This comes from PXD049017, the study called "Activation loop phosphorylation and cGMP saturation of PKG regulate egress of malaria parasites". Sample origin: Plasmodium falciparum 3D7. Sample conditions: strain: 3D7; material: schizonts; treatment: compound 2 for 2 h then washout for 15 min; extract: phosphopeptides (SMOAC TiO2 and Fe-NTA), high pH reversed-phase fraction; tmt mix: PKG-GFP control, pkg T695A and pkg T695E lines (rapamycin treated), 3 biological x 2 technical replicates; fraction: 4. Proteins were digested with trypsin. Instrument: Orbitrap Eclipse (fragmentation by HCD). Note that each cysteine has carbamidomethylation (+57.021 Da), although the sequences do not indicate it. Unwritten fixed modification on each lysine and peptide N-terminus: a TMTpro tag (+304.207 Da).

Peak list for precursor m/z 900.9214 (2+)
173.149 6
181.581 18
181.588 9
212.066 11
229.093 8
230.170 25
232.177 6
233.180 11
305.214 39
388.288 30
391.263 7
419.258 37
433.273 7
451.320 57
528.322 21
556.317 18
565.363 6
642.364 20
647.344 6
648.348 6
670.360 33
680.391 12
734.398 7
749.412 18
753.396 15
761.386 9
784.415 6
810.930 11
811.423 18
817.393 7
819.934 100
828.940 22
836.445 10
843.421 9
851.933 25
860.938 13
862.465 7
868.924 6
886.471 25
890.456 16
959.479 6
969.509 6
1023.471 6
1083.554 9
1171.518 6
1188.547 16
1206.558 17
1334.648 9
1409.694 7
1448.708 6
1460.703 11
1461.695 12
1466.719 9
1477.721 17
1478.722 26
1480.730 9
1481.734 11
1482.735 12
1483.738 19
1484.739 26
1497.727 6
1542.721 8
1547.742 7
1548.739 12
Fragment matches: 451.320 [y1] | 680.391 [y3] | 419.258 [b1] | 556.317 [b2] | 670.360 [b3] | 817.393 [b4] | 749.412 [y4-H3PO4] | 886.471 [y5-H3PO4] | 753.396 [b4-CH4SO] | 890.456 [b5-CH4SO] | 1023.471 [b6-H3PO4] | 391.263 [a1] | 528.322 [a2] | 642.364 [a3] | 851.933 [precursor-H3PO4++] | 868.924 [precursor-CH4SO++] | 305.214 [intact tag]
Peptide: NHNM(+15.99)HS(+79.97)NDK
ID confidence: 0.99
Molecular formula: C58[13C]14H116N19[15N]4O26PS
Theoretical neutral mass: 1799.8271 Da
Precursor mass error: +0.6 ppm
Matched intensity: 37%
Bonds covered: 6 of 8
Taxon: Plasmodium falciparum
Neutral mass: 1799.828 Da
Order taken from the database: H5-S6, N7-D8